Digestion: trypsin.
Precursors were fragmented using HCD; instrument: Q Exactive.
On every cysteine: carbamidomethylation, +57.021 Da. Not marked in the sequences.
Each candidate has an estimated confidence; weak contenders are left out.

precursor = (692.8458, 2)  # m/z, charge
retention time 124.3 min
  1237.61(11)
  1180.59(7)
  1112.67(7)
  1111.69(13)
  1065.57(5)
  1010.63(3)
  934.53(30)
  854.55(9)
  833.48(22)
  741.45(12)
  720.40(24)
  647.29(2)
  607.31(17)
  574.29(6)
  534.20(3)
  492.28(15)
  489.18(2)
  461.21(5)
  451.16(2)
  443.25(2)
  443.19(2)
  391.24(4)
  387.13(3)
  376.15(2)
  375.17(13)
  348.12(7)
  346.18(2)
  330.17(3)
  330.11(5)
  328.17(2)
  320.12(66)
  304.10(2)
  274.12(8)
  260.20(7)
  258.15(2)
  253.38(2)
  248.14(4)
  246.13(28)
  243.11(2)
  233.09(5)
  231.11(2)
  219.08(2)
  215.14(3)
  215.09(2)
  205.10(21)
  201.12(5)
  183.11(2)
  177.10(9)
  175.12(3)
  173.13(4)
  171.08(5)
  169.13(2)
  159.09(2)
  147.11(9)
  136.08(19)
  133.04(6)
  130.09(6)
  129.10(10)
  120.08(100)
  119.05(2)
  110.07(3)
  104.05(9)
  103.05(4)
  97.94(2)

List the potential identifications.
FGDMTLIDTMLK, 0.99

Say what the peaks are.
  120.08 immonium F
  320.12 b3
  934.53 y8
  720.40 y6
  833.48 y7
  205.10 b2
  607.31 y5
  492.28 y4
  1237.61 y11
  129.10 y1-H2O
  147.11 y1
  177.10 a2
  104.05 immonium M
  260.20 y2
  1180.59 y10
  348.12 int DMT
  130.09 y1-NH3
  330.11 int DMT-H2O
  461.21 int DMTL
  1065.57 y9
  233.09 int MT
  391.24 y3
  215.14 int TL
  534.20 b5-H2O
  330.17 int IDT
  328.17 int MTL-H2O
  215.09 int MT-H2O
  304.10 int GDM
  443.25 int TLID
  647.29 b6-H2O
  346.18 int MTL
  451.16 b4

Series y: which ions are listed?
y1, y2, y3, y4, y5, y6, y7, y8, y9, y10 and y11.

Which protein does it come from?
Acetyl-CoA acetyltransferase, cytosolic (NEMVEDRAFT_v1g169195, A7SD67), residues 139 to 150.